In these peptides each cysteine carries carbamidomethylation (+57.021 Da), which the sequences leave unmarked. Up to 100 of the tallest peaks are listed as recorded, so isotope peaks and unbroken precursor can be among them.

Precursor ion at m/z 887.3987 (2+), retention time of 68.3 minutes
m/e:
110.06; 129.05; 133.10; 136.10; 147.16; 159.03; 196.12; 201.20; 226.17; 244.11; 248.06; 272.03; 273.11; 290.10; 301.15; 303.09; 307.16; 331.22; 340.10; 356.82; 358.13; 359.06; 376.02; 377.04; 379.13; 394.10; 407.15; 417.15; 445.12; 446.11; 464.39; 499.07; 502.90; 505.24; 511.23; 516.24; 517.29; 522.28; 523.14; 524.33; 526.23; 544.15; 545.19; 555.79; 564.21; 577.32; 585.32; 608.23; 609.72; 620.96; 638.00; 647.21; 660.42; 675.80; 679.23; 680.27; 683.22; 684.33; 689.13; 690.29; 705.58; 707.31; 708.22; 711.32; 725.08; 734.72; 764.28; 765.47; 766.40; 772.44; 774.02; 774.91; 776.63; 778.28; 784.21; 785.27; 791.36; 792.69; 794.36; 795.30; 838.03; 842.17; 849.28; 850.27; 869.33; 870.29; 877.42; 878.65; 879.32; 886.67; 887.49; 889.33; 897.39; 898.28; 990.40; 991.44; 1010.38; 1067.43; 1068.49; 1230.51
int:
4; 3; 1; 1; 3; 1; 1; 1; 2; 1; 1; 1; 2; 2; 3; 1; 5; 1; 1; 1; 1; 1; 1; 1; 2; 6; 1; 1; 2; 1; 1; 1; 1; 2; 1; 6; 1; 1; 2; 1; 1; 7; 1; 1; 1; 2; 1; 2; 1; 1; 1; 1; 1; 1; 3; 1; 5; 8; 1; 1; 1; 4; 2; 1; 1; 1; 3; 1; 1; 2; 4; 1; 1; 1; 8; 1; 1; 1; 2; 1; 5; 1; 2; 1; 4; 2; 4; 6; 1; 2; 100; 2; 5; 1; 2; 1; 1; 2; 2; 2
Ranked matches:
1) VSGYHYGLLTCESCK (99%)
Modified residues: only the fixed ones; Elemental formula: C76H116N20O25S2; Theoretical neutral mass: 1772.7862 Da; Share of listed intensity explained: 39%; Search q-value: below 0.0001; Measured neutral mass: 1772.783 Da
Peak annotations:
mz,ion
784.21,y6
684.33,y11^2
544.15,b5
516.24,a5
878.65,precursor-18^2
394.10,y3
683.22,y5
897.39,y7
838.03,y14^2
307.16,y2
110.06,imm H
877.42,b8
707.31,b6
147.16,y1
764.28,b7
129.05,y1-18
226.17,b3-18
990.40,b9
1067.43,y9
708.22,b6 iso1
290.10,y2-17
794.36,y13^2
1230.51,y10
379.13,a4
523.14,y4
1068.49,y9 iso1
545.19,b5 iso1
898.28,y7 iso1
244.11,b3
785.27,y6 iso1
765.47,b7 iso1
136.10,imm Y
526.23,b5-18
407.15,b4
1010.38,y8
159.03,a2
991.44,b9 iso1
524.33,y4 iso1

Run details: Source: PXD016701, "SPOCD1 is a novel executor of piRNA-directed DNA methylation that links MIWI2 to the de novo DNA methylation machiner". This sample is of Mus musculus origin. Recorded for this sample: material: foetal testis; time: embryonic day 16.5; genotype: Spocd1 HA-tagged (Spocd1HA/+); treatment: benzonase; extract: anti-HA immunoprecipitation. The sample was digested using trypsin. Note that the data were acquired on Orbitrap Fusion Lumos with HCD fragmentation. Fragment masses are of low resolution, good to about 0.5 m/z.